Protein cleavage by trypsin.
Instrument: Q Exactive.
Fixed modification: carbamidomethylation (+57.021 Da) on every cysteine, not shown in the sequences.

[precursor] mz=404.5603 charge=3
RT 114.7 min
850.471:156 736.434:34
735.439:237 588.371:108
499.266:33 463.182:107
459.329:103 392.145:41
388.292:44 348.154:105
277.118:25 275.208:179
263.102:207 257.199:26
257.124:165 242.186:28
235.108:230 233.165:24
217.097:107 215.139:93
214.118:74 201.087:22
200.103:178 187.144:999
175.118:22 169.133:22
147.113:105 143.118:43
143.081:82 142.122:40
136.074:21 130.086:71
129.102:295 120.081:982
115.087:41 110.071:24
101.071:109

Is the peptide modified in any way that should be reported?
No, none.

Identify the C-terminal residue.
Lysine, symbol K.

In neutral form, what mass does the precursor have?
First m/z − 1.00728, then × 3: 1210.659 Da.

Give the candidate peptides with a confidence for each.
TIFDFEAIKK
Certainty: very strong

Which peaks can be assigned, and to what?
y1 147.11
y2 275.21
y3 388.29
y4 459.33
y5 588.37
y6 735.44
y7 850.47
y8^2+ 499.27
b2 215.14
y1-H2O 129.10
y1-NH3 130.09
y2-H2O 257.20
a2 187.14
internal EA 201.09
internal FD-CO 235.11
internal IK 242.19
internal FD 263.10
internal FE 277.12
internal FEA 348.15
internal DFE 392.15
internal DFEA 463.18
imm(F) 120.08

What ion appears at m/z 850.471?
That's y7 at m/z 850.471, in other words the last 7 residues (DFEAIKK), charge 1+.

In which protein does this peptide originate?
phosphoglucomutase (alpha-D-glucose-1,6-bisphosphate-dependent) (SHCRBa_018_K13_F_200, A0A059PZ74, Saccharum hybrid), residues 207 to 216.

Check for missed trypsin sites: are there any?
No cut occurred after K9, so the count is 1.

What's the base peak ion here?
The annotation at m/z 187.144 is a2, which stands for the first 2 residues (TI), charge 1+, minus CO.